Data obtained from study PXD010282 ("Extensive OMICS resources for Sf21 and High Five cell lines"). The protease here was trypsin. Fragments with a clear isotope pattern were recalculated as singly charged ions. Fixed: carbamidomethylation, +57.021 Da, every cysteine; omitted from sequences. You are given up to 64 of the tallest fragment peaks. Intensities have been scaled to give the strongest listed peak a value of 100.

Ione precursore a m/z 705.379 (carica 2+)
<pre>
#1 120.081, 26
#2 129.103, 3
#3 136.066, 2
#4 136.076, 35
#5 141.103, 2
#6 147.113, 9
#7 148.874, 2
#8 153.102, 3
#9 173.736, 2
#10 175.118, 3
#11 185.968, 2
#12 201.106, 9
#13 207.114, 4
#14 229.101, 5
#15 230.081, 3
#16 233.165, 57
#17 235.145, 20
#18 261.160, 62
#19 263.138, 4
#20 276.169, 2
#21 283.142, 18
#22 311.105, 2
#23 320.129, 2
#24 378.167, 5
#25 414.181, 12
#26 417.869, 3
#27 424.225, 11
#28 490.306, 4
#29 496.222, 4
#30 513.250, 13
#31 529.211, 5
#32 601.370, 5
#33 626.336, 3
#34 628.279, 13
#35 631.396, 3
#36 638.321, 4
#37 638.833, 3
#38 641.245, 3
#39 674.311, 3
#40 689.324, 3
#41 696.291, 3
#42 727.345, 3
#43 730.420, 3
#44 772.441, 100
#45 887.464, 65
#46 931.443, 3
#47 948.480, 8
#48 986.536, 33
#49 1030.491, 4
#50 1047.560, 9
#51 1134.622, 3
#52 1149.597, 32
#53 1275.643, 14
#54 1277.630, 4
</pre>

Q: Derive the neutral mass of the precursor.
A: Mass (neutral) 1408.743 Da, computed as (m/z − 1.00728) × 2.

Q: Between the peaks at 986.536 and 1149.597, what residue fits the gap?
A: Subtraction gives 163.061, which matches the residue mass of tyrosine (Y) (163.063).

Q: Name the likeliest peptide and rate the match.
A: LFYVDPANMVLK
Estimated probability: 0.99

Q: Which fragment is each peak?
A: 147.113 = y1; 490.306 = y4; 772.441 = y7; 887.464 = y8; 986.536 = y9; 1149.597 = y10; 261.160 = b2; 424.225 = b3; 638.321 = b5; 129.103 = y1-H2O; 233.165 = a2; 235.145 = YV-CO internal; 263.138 = YV internal; 283.142 = PAN internal; 378.167 = YVD internal; 414.181 = PANM internal; 513.250 = PANMV internal; 626.336 = PANMVL internal; 120.081 = imm F; 136.076 = imm Y